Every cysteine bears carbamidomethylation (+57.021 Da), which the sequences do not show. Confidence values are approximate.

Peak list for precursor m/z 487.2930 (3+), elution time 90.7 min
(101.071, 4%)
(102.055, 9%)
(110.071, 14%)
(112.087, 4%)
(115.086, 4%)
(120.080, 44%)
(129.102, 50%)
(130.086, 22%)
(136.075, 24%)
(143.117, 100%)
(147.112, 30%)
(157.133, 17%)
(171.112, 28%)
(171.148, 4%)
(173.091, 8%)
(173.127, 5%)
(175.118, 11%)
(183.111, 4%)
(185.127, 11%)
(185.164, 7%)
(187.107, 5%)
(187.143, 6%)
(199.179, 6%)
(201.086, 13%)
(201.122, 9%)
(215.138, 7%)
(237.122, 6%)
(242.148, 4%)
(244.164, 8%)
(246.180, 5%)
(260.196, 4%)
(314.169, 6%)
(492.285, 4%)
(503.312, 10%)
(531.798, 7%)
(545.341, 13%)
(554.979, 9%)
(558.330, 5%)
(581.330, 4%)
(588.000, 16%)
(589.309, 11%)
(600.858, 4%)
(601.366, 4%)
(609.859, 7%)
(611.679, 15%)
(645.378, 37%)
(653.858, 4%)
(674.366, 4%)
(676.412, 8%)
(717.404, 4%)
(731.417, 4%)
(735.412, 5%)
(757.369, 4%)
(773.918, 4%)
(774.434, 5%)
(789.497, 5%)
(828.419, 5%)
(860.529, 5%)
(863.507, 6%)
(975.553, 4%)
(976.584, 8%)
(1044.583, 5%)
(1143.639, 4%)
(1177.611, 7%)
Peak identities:
mz,ion
147.112,y(1) +K
246.180,y(2) +V
735.412,y(6)
863.507,y(7) +K
976.584,y(8) +L
545.341,y(9)^2 +I
609.859,y(10)^2 +E
645.378,y(11)^2 +A
171.112,b(2) +GI
242.148,b(3) +A
129.102,y(1)-18
130.086,y(1)-17
717.404,y(6)-18
600.858,y(10)-18^2
143.117,a(2)
157.133,int IA-28
173.091,int AE-28
185.127,int IA
201.086,int AE
314.169,int IAE
102.055,immonium E
112.087,immonium R-17
120.080,immonium F
601.366,y(10)-18^2 13C
First choice: GIAEILKREGFVK, probability 0.99
Modifications: none
Monoisotopic mass: 1458.8558 Da
Precursor mass error: +0.9 ppm
Bonds covered: 8 of 12
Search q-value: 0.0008
Residues whose order the peaks leave open: G1-I2, R8-F11

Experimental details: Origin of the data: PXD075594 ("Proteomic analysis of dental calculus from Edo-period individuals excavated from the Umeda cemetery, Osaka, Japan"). Recorded for this sample: organism: Homo sapiens; material: dental calculus (archaeological). The peptides result from digestion with trypsin. Mass spectrometer: Q Exactive Plus. Fragmentation method: HCD.